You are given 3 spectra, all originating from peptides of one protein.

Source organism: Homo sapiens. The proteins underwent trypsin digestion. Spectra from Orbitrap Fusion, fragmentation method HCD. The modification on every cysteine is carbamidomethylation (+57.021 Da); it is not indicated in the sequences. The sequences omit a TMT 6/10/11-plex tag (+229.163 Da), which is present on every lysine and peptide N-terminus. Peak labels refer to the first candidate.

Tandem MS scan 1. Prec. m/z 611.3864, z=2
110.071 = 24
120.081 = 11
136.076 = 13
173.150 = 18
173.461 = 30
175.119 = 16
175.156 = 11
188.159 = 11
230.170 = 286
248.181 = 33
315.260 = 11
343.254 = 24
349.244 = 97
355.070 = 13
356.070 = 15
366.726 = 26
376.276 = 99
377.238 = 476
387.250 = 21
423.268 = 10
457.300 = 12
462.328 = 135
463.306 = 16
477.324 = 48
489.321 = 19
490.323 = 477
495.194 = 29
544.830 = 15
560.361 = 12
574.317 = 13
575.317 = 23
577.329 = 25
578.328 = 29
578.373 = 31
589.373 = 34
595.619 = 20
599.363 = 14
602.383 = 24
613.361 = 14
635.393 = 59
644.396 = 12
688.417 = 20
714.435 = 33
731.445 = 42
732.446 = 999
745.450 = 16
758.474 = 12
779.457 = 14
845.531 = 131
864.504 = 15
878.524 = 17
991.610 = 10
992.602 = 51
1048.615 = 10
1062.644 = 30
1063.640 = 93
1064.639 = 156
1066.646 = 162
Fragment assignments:
120.081,immonium F
230.170,whole tag
349.244,a1
366.726,y5(2+)
376.276,y1
377.238,b1
423.268,y6(2+)
462.328,a2
477.324,y2
490.323,b2
560.361,y3-H2O
578.373,y3
602.383,parent-H2O(2+)
635.393,y4
644.396,b4
714.435,y5-H2O
732.446,y5
745.450,b5
845.531,y6
Best hit: FIPGTTK
Probability: 99%

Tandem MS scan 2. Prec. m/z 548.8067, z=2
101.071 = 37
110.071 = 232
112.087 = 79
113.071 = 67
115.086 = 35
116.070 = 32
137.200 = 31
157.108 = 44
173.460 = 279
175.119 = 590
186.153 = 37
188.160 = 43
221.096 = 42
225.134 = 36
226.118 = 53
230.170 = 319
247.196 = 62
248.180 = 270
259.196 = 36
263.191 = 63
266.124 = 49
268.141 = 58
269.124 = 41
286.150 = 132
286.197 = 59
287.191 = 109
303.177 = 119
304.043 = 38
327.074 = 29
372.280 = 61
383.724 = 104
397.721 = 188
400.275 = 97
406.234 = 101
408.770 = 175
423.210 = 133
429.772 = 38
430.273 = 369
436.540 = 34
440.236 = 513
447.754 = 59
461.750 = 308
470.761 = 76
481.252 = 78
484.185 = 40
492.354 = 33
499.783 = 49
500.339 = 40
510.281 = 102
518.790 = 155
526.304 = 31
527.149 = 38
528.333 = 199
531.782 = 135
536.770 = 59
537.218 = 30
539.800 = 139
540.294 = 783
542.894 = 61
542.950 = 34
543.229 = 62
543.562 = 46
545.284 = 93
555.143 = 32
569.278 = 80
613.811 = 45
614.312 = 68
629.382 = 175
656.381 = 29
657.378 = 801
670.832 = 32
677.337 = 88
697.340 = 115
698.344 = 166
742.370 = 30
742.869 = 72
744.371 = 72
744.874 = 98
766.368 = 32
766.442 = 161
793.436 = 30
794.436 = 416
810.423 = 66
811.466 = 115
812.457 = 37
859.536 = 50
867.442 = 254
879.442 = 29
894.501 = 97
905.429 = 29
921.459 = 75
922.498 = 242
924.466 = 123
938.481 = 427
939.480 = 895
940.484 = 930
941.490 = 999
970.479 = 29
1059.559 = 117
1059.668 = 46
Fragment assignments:
101.071,immonium Q
110.071,immonium H
112.087,immonium R-NH3
157.108,y1-H2O
175.119,y1
230.170,whole tag
259.196,a1
286.150,y2-NH3
287.191,b1
303.177,y2
372.280,a2
397.721,b5(2+)
400.275,b2
423.210,y3-NH3
440.236,y3
461.750,b6(2+)
500.339,a3
528.333,b3
539.800,parent-H2O(2+)
540.294,parent-NH3(2+)
569.278,y4
629.382,a4
657.378,b4
697.340,y5
766.442,a5
794.436,b5
810.423,y6
894.501,a6
922.498,b6
Best hit: GLQEHQR
Probability: 99%

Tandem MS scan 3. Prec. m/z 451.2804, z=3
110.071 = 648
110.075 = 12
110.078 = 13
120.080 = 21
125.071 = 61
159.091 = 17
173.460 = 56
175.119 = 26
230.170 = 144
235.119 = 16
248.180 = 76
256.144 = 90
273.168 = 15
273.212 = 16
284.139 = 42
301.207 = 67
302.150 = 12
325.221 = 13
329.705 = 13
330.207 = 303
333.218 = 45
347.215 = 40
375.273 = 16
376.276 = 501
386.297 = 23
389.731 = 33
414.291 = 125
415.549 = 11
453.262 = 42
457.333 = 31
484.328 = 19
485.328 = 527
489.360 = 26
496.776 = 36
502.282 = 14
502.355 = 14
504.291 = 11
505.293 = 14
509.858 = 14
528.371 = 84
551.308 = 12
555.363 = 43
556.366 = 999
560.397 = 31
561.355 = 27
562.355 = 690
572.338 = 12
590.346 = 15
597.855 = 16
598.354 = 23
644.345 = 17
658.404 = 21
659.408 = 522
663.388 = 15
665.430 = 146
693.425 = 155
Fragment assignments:
110.071,immonium H
159.091,immonium W
230.170,whole tag
235.119,internal HP
256.144,internal PW-CO
273.168,y2-NH3(2+)
273.212,a1
284.139,internal PW
301.207,b1
330.207,y3(2+)
347.215,b5(2+)
376.276,y1
386.297,a2
414.291,b2
457.333,a3
485.328,b3
528.371,a4
556.366,b4
562.355,y2
659.408,y3
665.430,a5
693.425,b5
Best hit: ALAAHPWK
Probability: 99%

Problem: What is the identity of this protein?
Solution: Mitochondrial inner membrane protein Mpv17 (MPV17, P39210).

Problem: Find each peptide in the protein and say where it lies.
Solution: ALAAHPWK (10-17), GLQEHQR (42-48), FIPGTTK (76-82).

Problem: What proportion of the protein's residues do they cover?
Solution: 22 of 176 residues, which is 12%.